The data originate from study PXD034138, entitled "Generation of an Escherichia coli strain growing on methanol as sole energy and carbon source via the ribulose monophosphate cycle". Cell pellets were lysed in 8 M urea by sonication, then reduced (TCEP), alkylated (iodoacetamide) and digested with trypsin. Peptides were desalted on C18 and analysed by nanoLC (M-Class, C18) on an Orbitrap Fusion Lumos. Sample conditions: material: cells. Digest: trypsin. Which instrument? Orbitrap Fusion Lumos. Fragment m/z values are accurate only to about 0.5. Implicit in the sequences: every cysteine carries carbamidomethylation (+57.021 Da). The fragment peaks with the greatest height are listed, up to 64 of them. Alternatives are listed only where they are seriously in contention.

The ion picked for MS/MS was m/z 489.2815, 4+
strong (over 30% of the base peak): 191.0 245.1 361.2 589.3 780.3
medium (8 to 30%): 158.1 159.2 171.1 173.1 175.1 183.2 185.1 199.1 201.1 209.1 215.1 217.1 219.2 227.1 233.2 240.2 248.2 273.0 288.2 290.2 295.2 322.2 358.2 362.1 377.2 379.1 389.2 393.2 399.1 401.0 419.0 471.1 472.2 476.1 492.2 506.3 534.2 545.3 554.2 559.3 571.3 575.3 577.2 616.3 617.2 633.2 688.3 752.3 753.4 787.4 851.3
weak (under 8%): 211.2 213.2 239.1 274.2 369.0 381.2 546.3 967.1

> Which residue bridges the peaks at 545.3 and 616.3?
gap=71.0; residue=alanine (A); residue mass=71.0

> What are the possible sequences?
ISTEKMPTSLIHALALTK (secure)

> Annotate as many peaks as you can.
248.2: y2 | 361.2: y3 | 545.3: y5 | 616.3: y6 | 753.4: y7 | 377.2: y7²⁺ | 633.2: y12²⁺ | 201.1: b2 | 559.3: b5 | 787.4: b7 | 173.1: a2 | 362.1: y3 iso1